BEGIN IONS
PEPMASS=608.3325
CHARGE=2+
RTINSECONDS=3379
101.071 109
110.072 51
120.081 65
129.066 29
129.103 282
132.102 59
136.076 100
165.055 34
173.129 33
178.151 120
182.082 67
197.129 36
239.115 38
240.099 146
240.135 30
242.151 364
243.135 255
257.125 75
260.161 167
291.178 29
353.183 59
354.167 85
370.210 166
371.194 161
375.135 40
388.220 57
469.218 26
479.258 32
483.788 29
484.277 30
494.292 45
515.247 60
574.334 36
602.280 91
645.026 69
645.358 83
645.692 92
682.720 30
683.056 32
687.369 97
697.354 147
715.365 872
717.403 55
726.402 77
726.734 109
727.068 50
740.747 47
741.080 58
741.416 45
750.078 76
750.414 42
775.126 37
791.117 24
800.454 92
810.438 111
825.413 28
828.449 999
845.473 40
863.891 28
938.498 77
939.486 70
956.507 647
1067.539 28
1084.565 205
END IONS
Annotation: 132.102 [y1 +L], 260.161 [y2 +Q], 388.220 [y3 +Q], 515.247 [b4], 602.280 [b5 +S], 715.365 [b6 +I], 828.449 [b7 +I], 956.507 [b8 +Q], 1084.565 [b9 +Q], 242.151 [y2-H2O], 243.135 [y2-NH3], 370.210 [y3-H2O], 371.194 [y3-NH3], 484.277 [y4-NH3], 240.135 [b2-H2O], 697.354 [b6-H2O], 810.438 [b7-H2O], 938.498 [b8-H2O], 939.486 [b8-NH3], 1067.539 [b9-NH3], 687.369 [a6], 800.454 [a7], 257.125 [internal QQ], 101.071 [imm. Q]
Ranked matches:
- KEQESIIQQL [99%]
PTMs: none
Formula: C52H90N14O19
Calculated monoisotopic mass: 1214.6507 Da
Mass error: -0.2 ppm
Cleavages seen: 6 of 9
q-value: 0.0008
Protein: Myomegalin (PDE4DIP, Q5VU43)
Location: 574-583
Observed mass: 1214.650 Da
Stretches of unproven order: K1-E4

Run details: The sample originates from Homo sapiens. Sample conditions: strain: ECN90 beta-cell line; material: pancreatic beta cells; treatment: interferon-alpha; fraction: even HPLC fractions pool. Data were acquired on peptides that had not been treated with a protease. For these measurements the instrument was Q Exactive HF.